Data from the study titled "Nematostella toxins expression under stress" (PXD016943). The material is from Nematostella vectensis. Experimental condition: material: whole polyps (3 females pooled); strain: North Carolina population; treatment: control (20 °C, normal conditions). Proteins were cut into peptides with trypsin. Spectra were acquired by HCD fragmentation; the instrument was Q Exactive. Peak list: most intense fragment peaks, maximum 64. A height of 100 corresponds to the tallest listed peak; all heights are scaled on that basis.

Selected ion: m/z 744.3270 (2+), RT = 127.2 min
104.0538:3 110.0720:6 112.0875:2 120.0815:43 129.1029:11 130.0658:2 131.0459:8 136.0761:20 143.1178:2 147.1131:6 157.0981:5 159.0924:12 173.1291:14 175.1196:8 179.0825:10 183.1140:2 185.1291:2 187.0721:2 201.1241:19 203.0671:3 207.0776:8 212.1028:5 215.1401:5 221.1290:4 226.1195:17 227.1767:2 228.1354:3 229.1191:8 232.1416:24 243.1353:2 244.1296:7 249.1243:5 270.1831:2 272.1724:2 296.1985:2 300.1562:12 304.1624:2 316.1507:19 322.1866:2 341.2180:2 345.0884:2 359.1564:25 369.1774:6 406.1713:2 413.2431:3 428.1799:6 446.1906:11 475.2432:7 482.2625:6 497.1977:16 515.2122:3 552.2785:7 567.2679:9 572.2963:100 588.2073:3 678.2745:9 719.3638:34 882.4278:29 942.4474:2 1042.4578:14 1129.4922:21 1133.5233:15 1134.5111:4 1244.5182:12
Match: [Carbamyl]-SLDSC[Carbamidomethyl]YFPGWGR
Confidence: highly likely
Alternatives: none
PTMs: carbamylation on the N-terminus and carbamidomethylation on C5 | Chemical formula: C66H90N18O20S | Precursor mass error: +6.4 ppm | Share of listed intensity explained: 68% | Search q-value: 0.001 | Measured neutral mass: 1486.639 Da | Residues the ladder does not order: G9-W10
Interpreted peaks:
112.0875 immonium R-NH3
120.0815 immonium F
131.0459 b(1)+
136.0761 immonium Y
159.0924 immonium W
175.1196 y(1)+
201.1241 int. LD-CO
203.0671 int. DS
226.1195 b(2)-H2O+
229.1191 int. LD
232.1416 y(2)+
244.1296 b(2)+
316.1507 int. LDS
359.1564 b(3)+
428.1799 b(4)-H2O+
446.1906 b(4)+
475.2432 y(4)+
572.2963 y(5)+
588.2073 b(5)-H2O+
719.3638 y(6)+
882.4278 y(7)+
1042.4578 y(8)+
1129.4922 y(9)+
1244.5182 y(10)+